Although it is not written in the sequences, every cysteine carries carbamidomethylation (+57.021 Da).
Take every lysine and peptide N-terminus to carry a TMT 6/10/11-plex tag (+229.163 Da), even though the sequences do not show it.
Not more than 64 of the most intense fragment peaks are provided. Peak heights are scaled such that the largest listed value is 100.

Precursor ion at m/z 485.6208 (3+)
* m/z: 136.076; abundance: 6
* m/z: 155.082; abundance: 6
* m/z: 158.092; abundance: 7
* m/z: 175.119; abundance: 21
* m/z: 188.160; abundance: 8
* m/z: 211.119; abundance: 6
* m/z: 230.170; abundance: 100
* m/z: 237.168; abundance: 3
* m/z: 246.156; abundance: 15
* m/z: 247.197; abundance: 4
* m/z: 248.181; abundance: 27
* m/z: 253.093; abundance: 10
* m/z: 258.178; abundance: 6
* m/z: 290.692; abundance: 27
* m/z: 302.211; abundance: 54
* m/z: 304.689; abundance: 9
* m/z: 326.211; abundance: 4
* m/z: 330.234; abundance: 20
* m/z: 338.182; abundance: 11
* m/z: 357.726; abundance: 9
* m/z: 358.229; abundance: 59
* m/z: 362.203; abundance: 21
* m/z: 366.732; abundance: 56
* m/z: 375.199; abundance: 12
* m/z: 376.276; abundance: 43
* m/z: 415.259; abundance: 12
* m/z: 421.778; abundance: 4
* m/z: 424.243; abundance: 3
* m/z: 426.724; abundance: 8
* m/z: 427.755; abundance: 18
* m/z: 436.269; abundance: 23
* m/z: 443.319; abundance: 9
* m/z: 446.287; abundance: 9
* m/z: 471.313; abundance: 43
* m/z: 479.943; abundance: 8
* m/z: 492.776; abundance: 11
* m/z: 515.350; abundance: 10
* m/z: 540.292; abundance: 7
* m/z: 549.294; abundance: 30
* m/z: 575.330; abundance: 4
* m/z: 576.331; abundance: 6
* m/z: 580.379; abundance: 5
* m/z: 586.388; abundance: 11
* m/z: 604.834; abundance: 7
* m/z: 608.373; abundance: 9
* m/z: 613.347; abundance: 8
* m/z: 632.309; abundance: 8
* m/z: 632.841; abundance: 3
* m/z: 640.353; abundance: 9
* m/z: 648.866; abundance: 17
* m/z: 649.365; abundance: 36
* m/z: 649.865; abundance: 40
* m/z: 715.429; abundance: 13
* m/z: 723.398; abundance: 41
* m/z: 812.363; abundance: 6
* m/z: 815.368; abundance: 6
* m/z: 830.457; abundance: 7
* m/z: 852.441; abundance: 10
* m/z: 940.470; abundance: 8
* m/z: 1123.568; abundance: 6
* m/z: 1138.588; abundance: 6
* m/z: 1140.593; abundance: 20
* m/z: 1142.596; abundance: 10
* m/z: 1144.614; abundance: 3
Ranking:
1. QLHDEARK, probability 0.99
Modifications: only the fixed ones
Elemental formula: C57[13C]8H109N17[15N]2O18
Monoisotopic mass: 1453.8407 Da
Precursor mass error: -0.1 ppm
Matched intensity: 56%
Protein's organism: Homo sapiens
Interpreted peaks:
230.170,cleaved tag
253.093,HD internal
258.178,y(2)-NH3++
302.211,y(3)++
304.689,b(3)++
330.234,a(1)
357.726,y(4)-H2O++
358.229,b(1)
362.203,b(4)++
366.732,y(4)++
376.276,y(1)
424.243,y(5)++
426.724,b(5)++
443.319,a(2)
471.313,b(2)
479.943,precursor-NH3+++
492.776,y(6)++
515.350,y(2)-NH3
540.292,b(7)++
580.379,a(3)
586.388,y(3)-NH3
608.373,b(3)
715.429,y(4)-NH3
723.398,b(4)
830.457,y(5)-NH3
852.441,b(5)

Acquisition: The sample derives from Homo sapiens. The sample: material: lung tissue; clinical group: never-smoker lung adenocarcinoma without EGFR or ALK alteration; extract: tryptic peptides, high-pH reversed-phase fraction, global proteome; fraction: 12. The sample was digested using trypsin. Acquired on Q Exactive with HCD.